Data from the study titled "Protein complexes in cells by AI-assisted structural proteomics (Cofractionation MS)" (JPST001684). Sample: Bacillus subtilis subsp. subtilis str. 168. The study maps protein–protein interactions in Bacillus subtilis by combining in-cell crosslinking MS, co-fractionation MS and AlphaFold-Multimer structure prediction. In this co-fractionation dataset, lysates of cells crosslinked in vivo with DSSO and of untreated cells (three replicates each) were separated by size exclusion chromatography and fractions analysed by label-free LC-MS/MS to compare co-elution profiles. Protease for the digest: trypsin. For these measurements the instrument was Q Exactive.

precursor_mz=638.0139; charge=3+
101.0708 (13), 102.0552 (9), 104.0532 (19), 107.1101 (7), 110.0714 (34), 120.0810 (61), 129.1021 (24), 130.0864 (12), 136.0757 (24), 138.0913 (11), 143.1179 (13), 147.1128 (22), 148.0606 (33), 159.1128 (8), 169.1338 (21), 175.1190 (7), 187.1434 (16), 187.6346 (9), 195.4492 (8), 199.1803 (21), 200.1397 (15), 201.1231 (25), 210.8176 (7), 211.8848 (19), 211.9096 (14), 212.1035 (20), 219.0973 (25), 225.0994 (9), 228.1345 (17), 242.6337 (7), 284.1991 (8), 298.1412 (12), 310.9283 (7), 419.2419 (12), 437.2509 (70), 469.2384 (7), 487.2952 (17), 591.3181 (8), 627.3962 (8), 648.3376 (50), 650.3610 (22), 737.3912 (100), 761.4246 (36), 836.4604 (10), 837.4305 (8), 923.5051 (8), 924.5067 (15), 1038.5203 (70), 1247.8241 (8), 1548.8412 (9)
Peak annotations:
m/z 110.0714: imm(H)
m/z 136.0757: imm(Y)
m/z 200.1397: internal-NL-CO
m/z 201.1231: internal-SL
m/z 212.1035: internal-PN
m/z 225.0994: b2
m/z 228.1345: internal-NL
m/z 419.2419: b4-H2O
m/z 437.2509: b4
m/z 487.2952: y4
m/z 648.3376: b6
m/z 650.3610: y5
m/z 737.3912: y6
m/z 761.4246: b7
m/z 836.4604: y7
m/z 923.5051: y8
m/z 1038.5203: y9
Interpretation: HSLVPNLLDSVSYNLAR[+14.0157] (prob. 0.40)
Observed mass: 1911.020 Da